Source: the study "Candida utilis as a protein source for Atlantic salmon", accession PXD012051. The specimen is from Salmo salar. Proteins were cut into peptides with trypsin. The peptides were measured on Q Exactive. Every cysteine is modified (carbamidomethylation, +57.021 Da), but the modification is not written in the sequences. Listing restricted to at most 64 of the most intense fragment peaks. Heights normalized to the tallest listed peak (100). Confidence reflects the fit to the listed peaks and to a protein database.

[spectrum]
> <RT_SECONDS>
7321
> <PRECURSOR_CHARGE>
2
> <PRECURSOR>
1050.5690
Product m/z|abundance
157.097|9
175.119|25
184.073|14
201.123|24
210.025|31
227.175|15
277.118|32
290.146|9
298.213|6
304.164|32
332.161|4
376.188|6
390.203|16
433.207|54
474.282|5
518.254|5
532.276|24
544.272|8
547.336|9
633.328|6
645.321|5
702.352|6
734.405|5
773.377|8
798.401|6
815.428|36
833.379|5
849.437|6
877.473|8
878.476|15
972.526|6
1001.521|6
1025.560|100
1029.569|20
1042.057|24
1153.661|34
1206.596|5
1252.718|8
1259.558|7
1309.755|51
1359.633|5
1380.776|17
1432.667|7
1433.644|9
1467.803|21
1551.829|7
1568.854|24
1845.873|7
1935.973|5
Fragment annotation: 1025.560 is y9, 433.207 is b3, 1309.755 is y12, 815.428 is y7, 1153.661 is y10, 304.164 is b2, 277.118 is int. FE, 175.119 is y1, 1042.057 is precursor-NH3++, 1568.854 is y15, 532.276 is b4, 201.123 is int. VT, 1467.803 is y14, 1380.776 is y13, 157.097 is b1, 290.146 is y2, 1252.718 is y11, 773.377 is b7-H2O, 1551.829 is y15-NH3, 702.352 is b6-H2O, 798.401 is y7-NH3, 972.526 is y18++, 633.328 is b5, 376.188 is int. FEV, 734.405 is y14++, 518.254 is y4
Top hit: [Carbamyl]-LFEVTSAGVKPIPSLVEDR
Confidence: fairly high
Calculated monoisotopic mass: 2099.1263 Da | Cleavages seen: 14 of 18 | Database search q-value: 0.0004 | Neutral mass: 2099.123 Da